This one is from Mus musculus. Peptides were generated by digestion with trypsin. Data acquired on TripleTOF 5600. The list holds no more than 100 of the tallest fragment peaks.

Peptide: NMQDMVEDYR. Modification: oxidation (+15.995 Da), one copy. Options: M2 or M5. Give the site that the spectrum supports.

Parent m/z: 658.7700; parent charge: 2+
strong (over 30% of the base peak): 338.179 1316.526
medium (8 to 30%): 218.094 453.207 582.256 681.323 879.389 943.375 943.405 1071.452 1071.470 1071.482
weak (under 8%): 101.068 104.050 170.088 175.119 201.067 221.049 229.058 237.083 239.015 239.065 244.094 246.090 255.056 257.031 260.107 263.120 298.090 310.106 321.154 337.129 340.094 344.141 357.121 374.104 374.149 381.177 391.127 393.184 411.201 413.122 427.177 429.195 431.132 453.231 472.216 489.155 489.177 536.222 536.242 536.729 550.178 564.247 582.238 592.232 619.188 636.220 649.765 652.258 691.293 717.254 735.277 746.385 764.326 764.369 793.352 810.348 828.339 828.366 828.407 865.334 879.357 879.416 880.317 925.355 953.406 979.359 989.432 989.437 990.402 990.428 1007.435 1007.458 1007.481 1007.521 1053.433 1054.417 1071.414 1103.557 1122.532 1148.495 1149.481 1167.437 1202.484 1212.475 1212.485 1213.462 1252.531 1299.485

For b(2) at 246.090, y(7) at 943.375 and y(8) at 1071.452, M5 gives a match and placement on M2 gives none. The site is M5, that is, NMQDM(ox)VEDYR.

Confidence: 0.99
Fragment ions: 104.05 -> imm. M, 175.12 -> y(1), 218.09 -> a(2), 246.09 -> b(2), 321.15 -> y(2)-NH3, 338.18 -> y(2), 357.12 -> b(3)-NH3, 374.15 -> b(3), 391.13 -> QDM(ox) internal, 453.21 -> y(3), 489.18 -> b(4), 536.22 -> y(8)²⁺, 564.25 -> y(4)-H2O, 582.26 -> y(4), 619.19 -> b(5)-NH3, 636.22 -> b(5), 649.77 -> precursor-H2O²⁺, 681.32 -> y(5), 735.28 -> b(6), 810.35 -> y(6)-H2O, 828.37 -> y(6), 879.39 -> y(7)-CH4SO, 925.36 -> y(7)-H2O, 943.38 -> y(7), 979.36 -> b(8), 1053.43 -> y(8)-H2O, 1054.42 -> y(8)-NH3, 1071.45 -> y(8), 1202.48 -> y(9), 1316.53 -> precursor